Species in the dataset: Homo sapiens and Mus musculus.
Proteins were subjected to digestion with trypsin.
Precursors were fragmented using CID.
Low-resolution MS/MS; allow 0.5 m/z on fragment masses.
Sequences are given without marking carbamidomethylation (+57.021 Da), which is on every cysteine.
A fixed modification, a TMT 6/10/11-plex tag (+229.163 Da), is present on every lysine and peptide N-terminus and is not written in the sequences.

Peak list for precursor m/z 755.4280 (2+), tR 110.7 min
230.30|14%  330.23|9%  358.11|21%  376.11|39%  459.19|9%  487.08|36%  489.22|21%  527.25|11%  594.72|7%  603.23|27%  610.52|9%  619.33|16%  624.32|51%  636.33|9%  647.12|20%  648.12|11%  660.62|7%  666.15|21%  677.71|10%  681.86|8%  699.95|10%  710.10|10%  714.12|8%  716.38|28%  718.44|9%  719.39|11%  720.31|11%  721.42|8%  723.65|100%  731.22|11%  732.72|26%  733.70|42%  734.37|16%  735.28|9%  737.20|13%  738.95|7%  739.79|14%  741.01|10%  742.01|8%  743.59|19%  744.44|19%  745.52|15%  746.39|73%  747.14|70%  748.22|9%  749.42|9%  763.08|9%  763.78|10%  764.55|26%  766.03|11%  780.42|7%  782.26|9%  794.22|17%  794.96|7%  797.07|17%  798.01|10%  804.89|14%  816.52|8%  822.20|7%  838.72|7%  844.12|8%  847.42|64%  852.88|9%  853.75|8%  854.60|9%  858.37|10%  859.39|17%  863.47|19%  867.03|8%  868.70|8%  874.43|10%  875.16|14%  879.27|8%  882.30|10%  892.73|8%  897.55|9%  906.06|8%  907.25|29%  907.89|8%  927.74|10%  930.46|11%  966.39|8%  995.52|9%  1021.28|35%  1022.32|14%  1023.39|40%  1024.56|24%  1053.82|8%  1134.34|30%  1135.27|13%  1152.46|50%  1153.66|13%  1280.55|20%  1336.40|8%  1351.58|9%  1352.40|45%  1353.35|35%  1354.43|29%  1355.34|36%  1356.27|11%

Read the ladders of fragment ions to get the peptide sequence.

Since the precursor at m/z 755.4280 has charge 2+, its neutral mass is 1508.841 Da.

y series, C-terminal end first, starting from the mass of water plus a proton (19.018):
y1 376.11: +357.09 = K(+229.16)
y2 489.22: +113.11 = L/I
y3 603.23: +114.01 = N
y4 716.38: +113.15 = L/I
y5 863.47: +147.09 = F
y6 1023.39: +159.92 = C(+57.02)
y7 1152.46: +129.07 = E
From the last y ion to the whole peptide (MH+): 357.39 = Q with the terminal +229.16

b ladder, starting at 1.007 for a proton, read from the N-terminus:
b1 358.11: +357.10 = Q with the terminal +229.16
b2 487.08: +128.97 = E
b3 647.12: +160.04 = C(+57.02)
b4 794.22: +147.10 = F
b5 907.25: +113.03 = L/I
b6 1021.28: +114.03 = N
b7 1134.34: +113.06 = L/I
Difference between MH+ less water and the last b ion: 357.50 = K(+229.16)

Answer: the peptide is QECFLNLK, with calculated mass 1508.843 Da. Note that the steps do not separate L from I.

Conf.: high
Assigned peaks:
b1: 358.11
y1: 376.11
a2: 459.19
b2: 487.08
y2: 489.22
y3: 603.23
b3: 647.12
y4: 716.38
precursor-18^2: 746.39
precursor-17^2: 747.14
b4: 794.22
y5: 863.47
a5: 879.27
b5: 907.25
b6: 1021.28
b6 13C: 1022.32
y6: 1023.39
y6 13C: 1024.56
b7: 1134.34
b7 13C: 1135.27
y7: 1152.46
y7 13C: 1153.66